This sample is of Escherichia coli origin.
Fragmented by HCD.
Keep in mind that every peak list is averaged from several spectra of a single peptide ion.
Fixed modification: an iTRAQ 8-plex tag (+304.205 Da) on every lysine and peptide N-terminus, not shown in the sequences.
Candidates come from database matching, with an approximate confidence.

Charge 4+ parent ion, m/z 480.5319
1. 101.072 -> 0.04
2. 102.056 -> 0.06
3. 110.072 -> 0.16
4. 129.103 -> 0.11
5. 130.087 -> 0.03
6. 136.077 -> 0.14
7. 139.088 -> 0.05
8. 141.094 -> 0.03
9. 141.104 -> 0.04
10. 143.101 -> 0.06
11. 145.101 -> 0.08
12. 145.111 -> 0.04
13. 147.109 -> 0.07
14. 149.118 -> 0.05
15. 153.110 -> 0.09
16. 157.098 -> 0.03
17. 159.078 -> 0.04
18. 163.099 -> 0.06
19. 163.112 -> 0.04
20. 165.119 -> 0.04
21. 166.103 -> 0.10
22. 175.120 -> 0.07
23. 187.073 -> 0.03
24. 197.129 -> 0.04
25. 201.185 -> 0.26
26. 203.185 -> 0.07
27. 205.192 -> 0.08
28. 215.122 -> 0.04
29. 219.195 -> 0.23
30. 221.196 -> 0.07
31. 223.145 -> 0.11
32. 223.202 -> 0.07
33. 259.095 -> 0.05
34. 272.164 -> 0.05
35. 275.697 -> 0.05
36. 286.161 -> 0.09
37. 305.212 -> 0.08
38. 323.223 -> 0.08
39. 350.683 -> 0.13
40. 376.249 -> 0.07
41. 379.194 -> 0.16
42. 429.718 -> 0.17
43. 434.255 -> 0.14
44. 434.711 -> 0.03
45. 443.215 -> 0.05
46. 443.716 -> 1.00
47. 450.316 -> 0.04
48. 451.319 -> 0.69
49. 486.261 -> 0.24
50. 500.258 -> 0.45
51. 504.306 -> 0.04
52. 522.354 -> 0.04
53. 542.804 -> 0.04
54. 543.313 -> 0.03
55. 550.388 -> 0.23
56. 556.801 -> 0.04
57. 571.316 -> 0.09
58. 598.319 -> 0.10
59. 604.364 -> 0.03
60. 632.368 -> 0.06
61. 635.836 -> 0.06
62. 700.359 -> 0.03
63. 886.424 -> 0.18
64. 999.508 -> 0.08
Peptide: EHEGEIITGVVK
P(correct): 99%
PTMs: only the fixed ones
Molecular formula: C71[13C]14H143N21[15N]2O26
Calculated monoisotopic mass: 1918.0985 Da
Matched intensity: 58%
Assignments:
| m/z | ion |
|---|---|
| 451.319 | y1 |
| 550.388 | y2 |
| 275.697 | y2++ |
| 434.255 | b1 |
| 571.316 | b2 |
| 286.161 | b2++ |
| 700.359 | b3 |
| 350.683 | b3++ |
| 379.194 | b4++ |
| 886.424 | b5 |
| 443.716 | b5++ |
| 999.508 | b6 |
| 500.258 | b6++ |
| 556.801 | b7++ |
| 635.836 | b9++ |
| 434.711 | b5-H2O++ |
| 598.319 | b8-H2O++ |
| 129.103 | int(GV-CO) |
| 157.098 | int(GV) |
| 159.078 | int(TG) |
| 187.073 | int(EG) |
| 272.164 | int(ITG) |
| 102.056 | Imm-E |
| 110.072 | Imm-H |
| 305.212 | whole tag |